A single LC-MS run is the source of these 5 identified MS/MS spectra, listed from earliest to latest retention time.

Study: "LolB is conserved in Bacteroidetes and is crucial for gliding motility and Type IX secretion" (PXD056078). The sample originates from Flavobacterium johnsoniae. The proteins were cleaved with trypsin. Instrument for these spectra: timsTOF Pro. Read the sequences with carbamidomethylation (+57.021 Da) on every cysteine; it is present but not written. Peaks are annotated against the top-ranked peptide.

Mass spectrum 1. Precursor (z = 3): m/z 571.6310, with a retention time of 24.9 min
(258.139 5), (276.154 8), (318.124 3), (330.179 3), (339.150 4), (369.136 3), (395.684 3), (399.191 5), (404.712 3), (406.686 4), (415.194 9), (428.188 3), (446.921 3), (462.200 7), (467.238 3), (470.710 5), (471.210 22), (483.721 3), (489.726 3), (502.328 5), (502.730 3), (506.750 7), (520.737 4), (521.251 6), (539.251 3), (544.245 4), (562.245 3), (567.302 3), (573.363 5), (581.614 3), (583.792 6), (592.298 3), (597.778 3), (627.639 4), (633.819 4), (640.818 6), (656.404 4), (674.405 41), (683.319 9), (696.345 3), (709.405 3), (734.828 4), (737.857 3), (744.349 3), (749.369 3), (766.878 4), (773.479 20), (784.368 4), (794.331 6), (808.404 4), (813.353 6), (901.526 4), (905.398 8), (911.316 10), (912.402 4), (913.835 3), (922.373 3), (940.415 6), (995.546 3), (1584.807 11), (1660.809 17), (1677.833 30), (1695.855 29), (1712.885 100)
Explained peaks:
y2 276.154
y4 502.328
y5 573.363
y6 674.405
y7 773.479
y8 901.526
y13++ 749.369
y14 1584.807
b3 330.179
b4 467.238
b6 683.319
b7++ 406.686
b8 940.415
b8++ 470.710
y6-H2O 656.404
y14-NH3++ 784.368
b7-H2O 794.331
b8-NH3++ 462.200
b10-NH3++ 562.245
b11-NH3++ 597.778
precursor 1712.885
Sequence: KSNHSEEQVTALLEK (prob. 0.99)
Error: -1.7 ppm | Precursor neutral mass: 1711.871 Da

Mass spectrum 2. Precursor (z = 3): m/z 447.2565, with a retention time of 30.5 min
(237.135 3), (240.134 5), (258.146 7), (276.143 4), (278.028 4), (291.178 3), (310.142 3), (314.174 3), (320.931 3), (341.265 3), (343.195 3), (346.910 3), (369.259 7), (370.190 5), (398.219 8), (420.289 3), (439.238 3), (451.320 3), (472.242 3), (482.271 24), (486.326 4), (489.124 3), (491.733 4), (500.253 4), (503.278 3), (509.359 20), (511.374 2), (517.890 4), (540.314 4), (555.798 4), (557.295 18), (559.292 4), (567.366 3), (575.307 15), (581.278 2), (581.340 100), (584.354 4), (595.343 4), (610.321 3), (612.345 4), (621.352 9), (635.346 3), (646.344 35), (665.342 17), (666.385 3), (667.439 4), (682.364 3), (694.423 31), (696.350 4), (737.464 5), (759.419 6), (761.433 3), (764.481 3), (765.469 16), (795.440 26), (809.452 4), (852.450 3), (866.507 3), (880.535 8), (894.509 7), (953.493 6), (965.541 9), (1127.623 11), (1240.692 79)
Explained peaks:
y5 575.307
y6 646.344
y7 759.419
y10 1127.623
y11 1240.692
b3 369.259
b5 581.340
b5++ 291.178
b6 694.423
b7 765.469
b8 894.509
y2-H2O 258.146
y5-H2O 557.295
y9-H2O 953.493
y10-NH3++ 555.798
y11-NH3++ 612.345
b8-NH3++ 439.238
a3 341.265
IAE internal 314.174
LRPD internal 482.271
Sequence: VLRPDIAELGEK (prob. 0.99)
Error: -2.3 ppm | Precursor neutral mass: 1338.748 Da

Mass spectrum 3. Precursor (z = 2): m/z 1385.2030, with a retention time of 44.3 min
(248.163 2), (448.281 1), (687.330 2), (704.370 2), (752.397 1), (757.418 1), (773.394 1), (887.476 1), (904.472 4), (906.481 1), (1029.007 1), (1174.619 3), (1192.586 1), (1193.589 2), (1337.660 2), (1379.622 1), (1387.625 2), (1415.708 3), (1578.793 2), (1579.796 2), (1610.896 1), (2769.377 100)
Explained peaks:
y2 248.163
y4 448.281
y14 1415.708
y15 1578.793
b6 704.370
b8 904.472
b15 1579.796
y7-NH3 773.394
b6-NH3 687.330
b8-NH3 887.476
b11-NH3 1174.619
b12-NH3 1337.660
Sequence: FETNVITVSTVYPGASPSEVENTVTK (prob. 0.90)
Error: +5.7 ppm | Precursor neutral mass: 2768.391 Da

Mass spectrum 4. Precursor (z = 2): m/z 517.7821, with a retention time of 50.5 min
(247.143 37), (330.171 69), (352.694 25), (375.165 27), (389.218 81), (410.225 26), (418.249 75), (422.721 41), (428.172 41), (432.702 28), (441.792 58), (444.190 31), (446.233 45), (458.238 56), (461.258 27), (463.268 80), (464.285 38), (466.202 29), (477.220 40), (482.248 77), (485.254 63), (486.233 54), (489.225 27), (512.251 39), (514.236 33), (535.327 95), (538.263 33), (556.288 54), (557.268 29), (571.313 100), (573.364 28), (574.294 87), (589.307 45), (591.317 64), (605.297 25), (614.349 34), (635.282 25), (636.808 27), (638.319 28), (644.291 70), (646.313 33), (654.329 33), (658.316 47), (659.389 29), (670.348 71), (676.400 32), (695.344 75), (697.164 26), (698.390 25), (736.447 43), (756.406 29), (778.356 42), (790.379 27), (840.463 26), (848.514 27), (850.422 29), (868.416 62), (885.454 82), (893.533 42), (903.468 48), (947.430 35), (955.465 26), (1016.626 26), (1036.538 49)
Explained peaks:
y4 461.258
y5 589.307
y7 850.422
b4 446.233
b5 574.294
y5-H2O 571.313
b5-H2O 556.288
b5-NH3 557.268
b6-NH3 670.348
b7-H2O 756.406
b8-H2O 885.454
FQI internal 389.218
Sequence: ALNFQISEL (prob. 0.98)
Error: +5.1 ppm | Precursor neutral mass: 1033.550 Da

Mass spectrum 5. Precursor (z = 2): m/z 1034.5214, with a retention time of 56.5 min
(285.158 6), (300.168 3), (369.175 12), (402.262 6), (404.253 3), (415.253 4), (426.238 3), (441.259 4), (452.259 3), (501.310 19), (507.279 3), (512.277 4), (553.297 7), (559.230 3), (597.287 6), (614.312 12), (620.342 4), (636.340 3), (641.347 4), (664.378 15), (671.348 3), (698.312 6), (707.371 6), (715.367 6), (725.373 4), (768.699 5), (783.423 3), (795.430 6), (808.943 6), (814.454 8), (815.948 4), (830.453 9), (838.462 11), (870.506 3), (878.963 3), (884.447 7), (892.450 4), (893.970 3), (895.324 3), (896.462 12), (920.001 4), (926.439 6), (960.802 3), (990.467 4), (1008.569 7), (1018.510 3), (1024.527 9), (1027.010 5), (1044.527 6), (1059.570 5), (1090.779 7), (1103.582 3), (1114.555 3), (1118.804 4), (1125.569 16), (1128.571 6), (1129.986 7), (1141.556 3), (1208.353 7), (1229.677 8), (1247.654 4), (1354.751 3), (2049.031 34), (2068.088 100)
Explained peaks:
y4 501.310
y5 664.378
y6 795.430
y7 896.462
y8 1024.527
y9 1125.569
y15++ 892.450
b3 285.158
b6 614.312
b7 715.367
b10 1044.527
b4-NH3 369.175
b6-NH3 597.287
b9-NH3 926.439
Sequence: NGLTDLTDLTQTMYVLNR (prob. 0.99)
Error: -1.2 ppm | Precursor neutral mass: 2067.028 Da